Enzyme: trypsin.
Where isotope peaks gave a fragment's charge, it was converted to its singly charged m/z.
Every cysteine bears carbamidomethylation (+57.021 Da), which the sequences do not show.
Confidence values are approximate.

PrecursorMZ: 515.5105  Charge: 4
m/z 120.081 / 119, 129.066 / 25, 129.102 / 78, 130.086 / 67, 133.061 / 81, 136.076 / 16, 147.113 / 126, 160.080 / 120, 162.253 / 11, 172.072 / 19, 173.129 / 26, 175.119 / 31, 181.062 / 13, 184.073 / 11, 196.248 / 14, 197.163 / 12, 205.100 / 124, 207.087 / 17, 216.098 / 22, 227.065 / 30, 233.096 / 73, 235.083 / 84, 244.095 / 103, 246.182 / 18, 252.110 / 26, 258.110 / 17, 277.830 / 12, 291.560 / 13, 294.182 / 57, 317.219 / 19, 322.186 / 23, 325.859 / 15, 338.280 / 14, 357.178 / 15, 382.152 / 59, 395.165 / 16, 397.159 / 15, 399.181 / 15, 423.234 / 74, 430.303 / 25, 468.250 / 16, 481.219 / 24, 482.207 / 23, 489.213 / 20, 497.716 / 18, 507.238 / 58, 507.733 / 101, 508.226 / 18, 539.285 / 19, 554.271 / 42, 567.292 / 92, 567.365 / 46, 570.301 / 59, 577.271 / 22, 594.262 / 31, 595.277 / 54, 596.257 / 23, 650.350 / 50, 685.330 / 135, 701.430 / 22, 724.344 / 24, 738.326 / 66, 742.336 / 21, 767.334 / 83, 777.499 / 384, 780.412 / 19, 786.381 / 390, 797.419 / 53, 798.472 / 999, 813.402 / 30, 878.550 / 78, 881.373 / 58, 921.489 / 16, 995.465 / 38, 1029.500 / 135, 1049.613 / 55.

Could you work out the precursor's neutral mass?
Neutral mass: 2058.013 Da; formula: (m/z − 1.00728) × 4.

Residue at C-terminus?
K (lysine).

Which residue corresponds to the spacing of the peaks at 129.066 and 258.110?
The two peaks differ by 129.044; this matches glutamate (E), residue mass 129.043.

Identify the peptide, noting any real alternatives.
GAEHSIGDNEGNTPLHLAVK [99%]

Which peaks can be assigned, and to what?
{"y1+": 147.113, "y2+": 246.182, "y3+": 317.219, "y4+": 430.303, "y5+": 567.365, "y7+": 777.499, "y8+": 878.550, "y10+": 1049.613, "b2+": 129.066, "b3+": 258.110, "b4+": 395.165, "b5+": 482.207, "b6+": 595.277, "b8+": 767.334, "b9+": 881.373, "y1-H2O+": 129.102, "y1-NH3+": 130.086, "y15-H2O++": 780.412, "b6-H2O+": 577.271, "b15-NH3++": 738.326, "a6+": 567.292, "int HLA": 322.186}

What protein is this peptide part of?
phospholipase A2 (LOC118272510, A0A9R0ESY8, Spodoptera frugiperda), residues 354 to 373; number of other genes with the same peptide: 2.

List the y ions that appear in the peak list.
y1, y2, y3, y4, y5, y7, y8 and y10.